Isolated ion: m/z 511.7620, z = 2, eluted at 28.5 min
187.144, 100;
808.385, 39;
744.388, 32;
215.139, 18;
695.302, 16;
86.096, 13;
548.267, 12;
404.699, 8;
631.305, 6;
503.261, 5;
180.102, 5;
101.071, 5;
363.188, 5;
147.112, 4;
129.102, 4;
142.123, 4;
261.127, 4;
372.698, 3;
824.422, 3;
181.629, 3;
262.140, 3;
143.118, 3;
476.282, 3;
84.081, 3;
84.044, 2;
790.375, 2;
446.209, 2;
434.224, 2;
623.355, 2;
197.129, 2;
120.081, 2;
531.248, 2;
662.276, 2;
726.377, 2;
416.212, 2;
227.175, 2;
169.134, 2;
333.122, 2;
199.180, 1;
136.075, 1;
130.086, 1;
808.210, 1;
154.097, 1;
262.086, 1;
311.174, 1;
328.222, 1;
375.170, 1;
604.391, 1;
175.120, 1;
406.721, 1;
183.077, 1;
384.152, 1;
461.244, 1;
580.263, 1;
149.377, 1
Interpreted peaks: y1 147.112, y2 262.140, y3 363.188, y4 434.224, y5 548.267, y6 695.302, y7 808.385, y7^2 404.699, b2 215.139, b3 328.222, y1-18 129.102, y1-17 130.086, y4-18 416.212, y6-64 631.305, y7-64 744.388, y7-18 790.375, y7-64^2 372.698, b2-18 197.129, a2 187.144, int IL-28 199.180, int IL 227.175, int LM[+15.9949] 261.127, int M[+15.9949]N 262.086, int M[+15.9949]NA 333.122, int LM[+15.9949]N 375.170, int LM[+15.9949]NA 446.209, K-17 immonium 84.081, L/I immonium 86.096
Proposed sequence: TILM[+15.9949]NATDK
Est. probability: 0.99
Next best: none close
Chemical formula: C42H75N11O16S; Observed mass: 1021.509 Da

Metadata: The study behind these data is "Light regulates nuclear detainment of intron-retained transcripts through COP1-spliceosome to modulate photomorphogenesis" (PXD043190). Organism: Arabidopsis thaliana. The sample: genotype: DCS1 overexpression (YFP tag); treatment: immunoprecipitation bait DCS1 (YFP tag). The peptides come from proteins digested with trypsin. Recorded with HCD fragmentation (instrument: Orbitrap Fusion).